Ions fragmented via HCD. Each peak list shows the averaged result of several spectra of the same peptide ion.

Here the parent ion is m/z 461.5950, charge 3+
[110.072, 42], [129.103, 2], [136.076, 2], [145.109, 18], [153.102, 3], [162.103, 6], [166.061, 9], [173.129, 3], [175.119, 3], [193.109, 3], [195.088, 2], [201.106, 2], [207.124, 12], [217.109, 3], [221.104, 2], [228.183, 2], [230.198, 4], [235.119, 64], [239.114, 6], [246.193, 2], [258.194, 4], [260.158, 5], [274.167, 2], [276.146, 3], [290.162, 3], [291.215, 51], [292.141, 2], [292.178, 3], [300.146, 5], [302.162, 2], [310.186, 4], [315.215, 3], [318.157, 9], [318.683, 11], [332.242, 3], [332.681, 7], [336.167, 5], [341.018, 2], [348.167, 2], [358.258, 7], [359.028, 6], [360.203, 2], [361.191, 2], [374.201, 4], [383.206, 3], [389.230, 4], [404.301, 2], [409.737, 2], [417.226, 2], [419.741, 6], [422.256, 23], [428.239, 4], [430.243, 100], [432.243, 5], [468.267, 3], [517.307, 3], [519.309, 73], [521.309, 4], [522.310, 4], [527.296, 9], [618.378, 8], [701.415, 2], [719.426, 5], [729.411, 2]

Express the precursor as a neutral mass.
(m/z − 1.00728) × 3 = 1381.763 Da.

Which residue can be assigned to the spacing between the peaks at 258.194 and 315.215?
They sit 57.021 apart, and that matches glycine (G) (residue mass 57.021).

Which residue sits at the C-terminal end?
K, lysine.

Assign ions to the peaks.
110.072: H immonium | 145.109: cleaved tag | 207.124: int PH-CO | 221.104: int HT-H2O | 230.198: a1 | 235.119: int PH | 239.114: int HT | 258.194: b1 | 260.158: y3 2+ | 291.215: y1 | 315.215: b2 | 318.157: int PHT-H2O | 332.681: b5 2+ | 336.167: int PHT | 374.201: b6-H2O 2+ | 383.206: b6 2+ | 419.741: y6-H2O 2+ | 422.256: y2 | 430.243: b3 | 468.267: y7-H2O 2+ | 519.309: y3 | 527.296: b4 | 618.378: y4 | 701.415: y5-H2O | 719.426: y5

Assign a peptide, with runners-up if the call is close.
[+144.1021]-IGDPHTVPMK[+144.1021] - 0.99

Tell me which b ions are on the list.
b1, b2, b3, b4, b5 and b6.